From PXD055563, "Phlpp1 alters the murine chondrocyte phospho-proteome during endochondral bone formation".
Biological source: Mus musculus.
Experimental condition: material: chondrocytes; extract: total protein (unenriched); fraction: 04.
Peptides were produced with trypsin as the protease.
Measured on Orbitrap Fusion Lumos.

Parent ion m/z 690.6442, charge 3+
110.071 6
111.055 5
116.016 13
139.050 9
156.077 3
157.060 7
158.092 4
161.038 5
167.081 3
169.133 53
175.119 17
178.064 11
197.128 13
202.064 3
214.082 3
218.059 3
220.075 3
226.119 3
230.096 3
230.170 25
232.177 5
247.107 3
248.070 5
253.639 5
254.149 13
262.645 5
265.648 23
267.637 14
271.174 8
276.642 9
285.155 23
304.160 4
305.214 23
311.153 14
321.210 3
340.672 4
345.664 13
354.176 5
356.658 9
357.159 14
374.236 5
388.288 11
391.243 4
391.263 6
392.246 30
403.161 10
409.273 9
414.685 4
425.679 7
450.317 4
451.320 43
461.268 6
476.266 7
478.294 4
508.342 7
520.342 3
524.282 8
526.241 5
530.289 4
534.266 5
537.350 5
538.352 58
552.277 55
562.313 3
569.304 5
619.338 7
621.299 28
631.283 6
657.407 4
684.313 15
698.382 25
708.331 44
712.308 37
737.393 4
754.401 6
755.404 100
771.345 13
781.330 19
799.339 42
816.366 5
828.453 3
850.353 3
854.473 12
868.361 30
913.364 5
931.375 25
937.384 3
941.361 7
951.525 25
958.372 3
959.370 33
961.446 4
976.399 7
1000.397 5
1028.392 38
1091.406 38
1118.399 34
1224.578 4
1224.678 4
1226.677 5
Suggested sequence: [TMTpro]-SC[Carbamidomethyl]C[Carbamidomethyl]SC[Carbamidomethyl]C[Carbamidomethyl]PVGC[Carbamidomethyl]SK[TMTpro] (prob. 99%)
PTMs: a TMTpro tag on the N-terminus, carbamidomethylation on C2, carbamidomethylation on C3, carbamidomethylation on C5, carbamidomethylation on C6, carbamidomethylation on C10 and a TMTpro tag on K12; Chemical formula: C68[13C]14H138N20[15N]4O27S5; Intensity explained: 46%; Bonds covered: 11 of 11; Protein match: Metallothionein-1 (Mt1, P02802); Organism: Mus musculus; Precursor neutral mass: 2068.911 Da; Order not shown by the fragments: none
Fragment ions: 254.149 is int. PVG, 305.214 is tag ion, 357.159 is int. C[Carbamidomethyl]PV, 392.246 is b1, 451.320 is y1, 476.266 is y6++, 520.342 is y2-H2O, 524.282 is a2, 534.266 is b2-H2O, 538.352 is y2, 552.277 is b2, 684.313 is a3, 698.382 is y3, 712.308 is b3, 737.393 is y4-H2O, 755.404 is y4, 771.345 is a4, 781.330 is b4-H2O, 799.339 is b4, 854.473 is y5, 931.375 is a5, 941.361 is b5-H2O, 951.525 is y6, 959.370 is b5